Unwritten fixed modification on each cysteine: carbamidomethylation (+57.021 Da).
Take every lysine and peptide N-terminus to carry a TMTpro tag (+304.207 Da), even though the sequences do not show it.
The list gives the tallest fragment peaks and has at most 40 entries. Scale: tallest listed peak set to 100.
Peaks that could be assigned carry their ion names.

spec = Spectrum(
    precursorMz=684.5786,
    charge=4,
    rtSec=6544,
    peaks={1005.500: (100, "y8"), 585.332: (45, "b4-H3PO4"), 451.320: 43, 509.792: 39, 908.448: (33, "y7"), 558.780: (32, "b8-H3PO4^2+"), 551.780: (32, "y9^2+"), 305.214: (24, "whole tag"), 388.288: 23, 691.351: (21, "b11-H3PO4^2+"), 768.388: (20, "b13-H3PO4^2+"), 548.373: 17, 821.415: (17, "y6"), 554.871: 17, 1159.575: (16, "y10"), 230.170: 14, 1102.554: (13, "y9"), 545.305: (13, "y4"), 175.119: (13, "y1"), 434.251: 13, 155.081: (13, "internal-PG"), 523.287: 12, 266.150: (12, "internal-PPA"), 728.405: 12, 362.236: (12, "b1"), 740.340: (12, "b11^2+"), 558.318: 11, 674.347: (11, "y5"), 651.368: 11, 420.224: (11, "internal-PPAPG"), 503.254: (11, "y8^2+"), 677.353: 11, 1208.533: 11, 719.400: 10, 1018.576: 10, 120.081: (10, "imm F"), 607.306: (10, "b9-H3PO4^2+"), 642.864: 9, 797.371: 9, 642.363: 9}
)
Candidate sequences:
- GPGS[+79.9663]PPRT[+79.9663]PPAPGPPSFEEQLR | 99%
Mass error: +0.4 ppm | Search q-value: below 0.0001 | Protein's organism: Homo sapiens | Measured neutral mass: 2734.285 Da

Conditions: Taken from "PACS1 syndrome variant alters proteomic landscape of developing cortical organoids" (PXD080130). Organism of origin: Homo sapiens. The sample: material: cortical organoids. The peptides result from digestion with trypsin. Spectra were acquired by HCD fragmentation; the instrument was Orbitrap Fusion Lumos.